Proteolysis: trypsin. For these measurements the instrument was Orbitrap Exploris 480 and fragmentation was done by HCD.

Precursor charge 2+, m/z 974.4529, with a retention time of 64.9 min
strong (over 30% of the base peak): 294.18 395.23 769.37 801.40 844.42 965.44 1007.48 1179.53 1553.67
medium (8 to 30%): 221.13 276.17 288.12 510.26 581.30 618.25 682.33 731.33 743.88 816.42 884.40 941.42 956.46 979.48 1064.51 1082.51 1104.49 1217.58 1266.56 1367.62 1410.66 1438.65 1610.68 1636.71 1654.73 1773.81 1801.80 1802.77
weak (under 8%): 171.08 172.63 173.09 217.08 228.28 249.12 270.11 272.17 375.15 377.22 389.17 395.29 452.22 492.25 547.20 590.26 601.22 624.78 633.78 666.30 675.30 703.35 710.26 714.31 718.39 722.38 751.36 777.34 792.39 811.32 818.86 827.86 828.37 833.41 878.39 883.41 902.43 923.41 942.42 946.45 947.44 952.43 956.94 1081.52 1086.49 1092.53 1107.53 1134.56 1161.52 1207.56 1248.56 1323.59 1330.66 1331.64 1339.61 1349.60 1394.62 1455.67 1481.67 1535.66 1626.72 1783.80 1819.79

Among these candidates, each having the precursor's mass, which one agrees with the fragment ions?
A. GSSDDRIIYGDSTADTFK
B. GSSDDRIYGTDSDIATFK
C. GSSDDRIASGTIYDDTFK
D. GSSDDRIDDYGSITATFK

The answer is A. b and y ions matched to peaks: 29 for A, 14 for B, 17 for C and 14 for D.

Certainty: 99%
Marked peaks:
173.09  internal TA
217.08  internal DT
221.13  internal TF-CO
249.12  internal TF
270.11  internal TAD-H2O
276.17  y2-H2O
288.12  internal TAD
294.18  y2
375.15  internal DSTA
377.22  y3-H2O
395.23  y3
492.25  y4-H2O
510.26  y4
581.30  y5
601.22  b6-NH3
618.25  b6
624.78  b12-H2O^2
633.78  b12^2
675.30  b13-H2O^2
682.33  y6
714.31  b7-NH3
731.33  b7
743.88  y13^2
751.36  y7-H2O
769.37  y7
777.34  b15^2
792.39  y14-H2O^2
801.40  y14^2
816.42  a8
818.86  b16-H2O^2
827.86  b16^2
828.37  b16^2 iso1
844.42  b8
884.40  y8
902.43  y16^2
923.41  y9-H2O
941.42  y9
965.44  precursor-H2O^2
979.48  a9
1007.48  b9
1064.51  b10
1104.49  y10
1161.52  b11-H2O
1179.53  b11
1217.58  y11
1248.56  b12-H2O
1266.56  b12
1330.66  y12
1339.61  a13
1349.60  b13-H2O
1367.62  b13
1410.66  a14
1438.65  b14
1535.66  b15-H2O
1553.67  b15
1636.71  b16-H2O
1654.73  b16
1783.80  b17-H2O
1801.80  b17